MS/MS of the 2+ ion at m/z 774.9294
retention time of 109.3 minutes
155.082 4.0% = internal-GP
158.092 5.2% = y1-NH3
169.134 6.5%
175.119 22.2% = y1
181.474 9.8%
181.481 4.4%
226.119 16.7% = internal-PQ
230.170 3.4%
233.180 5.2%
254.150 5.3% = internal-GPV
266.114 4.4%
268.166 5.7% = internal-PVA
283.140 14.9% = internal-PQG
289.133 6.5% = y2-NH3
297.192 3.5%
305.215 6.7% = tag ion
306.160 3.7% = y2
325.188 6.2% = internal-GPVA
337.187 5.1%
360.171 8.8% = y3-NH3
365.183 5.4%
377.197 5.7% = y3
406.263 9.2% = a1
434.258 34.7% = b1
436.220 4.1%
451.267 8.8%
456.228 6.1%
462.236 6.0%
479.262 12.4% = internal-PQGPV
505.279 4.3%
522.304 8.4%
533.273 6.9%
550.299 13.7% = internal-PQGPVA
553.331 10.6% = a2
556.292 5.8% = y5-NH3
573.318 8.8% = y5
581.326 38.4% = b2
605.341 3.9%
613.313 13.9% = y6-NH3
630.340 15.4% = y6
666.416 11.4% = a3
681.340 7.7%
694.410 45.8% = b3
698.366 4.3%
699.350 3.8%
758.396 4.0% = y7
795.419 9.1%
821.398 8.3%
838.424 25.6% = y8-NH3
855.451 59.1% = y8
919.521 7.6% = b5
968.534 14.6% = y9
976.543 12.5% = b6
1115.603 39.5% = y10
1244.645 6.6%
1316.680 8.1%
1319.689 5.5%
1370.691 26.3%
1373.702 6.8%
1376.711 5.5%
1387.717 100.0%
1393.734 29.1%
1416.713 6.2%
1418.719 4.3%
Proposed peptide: [+304.2071]-EFLPQGPVAMR
Est. probability: 0.99
PTMs: a TMTpro tag on the N-terminus | Precursor mass error: -0.8 ppm | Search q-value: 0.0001 | Observed mass: 1547.844 Da

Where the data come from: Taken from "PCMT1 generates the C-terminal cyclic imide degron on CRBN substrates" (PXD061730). Species listed for the study: Homo sapiens and Mus musculus. The study tests whether the enzyme PCMT1 forms the C-terminal cyclic imide degron recognised by cereblon (CRBN), and how PCMT1 and CRBN regulate substrates such as GLUL and PPA1. The deposited runs are high-pH fractions of one TMT-multiplexed proteome of hippocampus from wild-type and Crbn knockout mice, with 4 mice per genotype. Urea lysis, reduction and alkylation, methanol-chloroform precipitation, Lys-C/trypsin digestion, TMTpro 16-plex labelling, high-pH reverse-phase fractionation into 20 pooled fractions, LC-MS/MS on an Orbitrap Eclipse. Conditions of this sample: run type: fraction series; material: hippocampus; tmt channels: wild type and Crbn knockout mice (4 each); fraction: 14. Enzymatic digestion was performed using trypsin. Acquisition: HCD on Orbitrap Eclipse.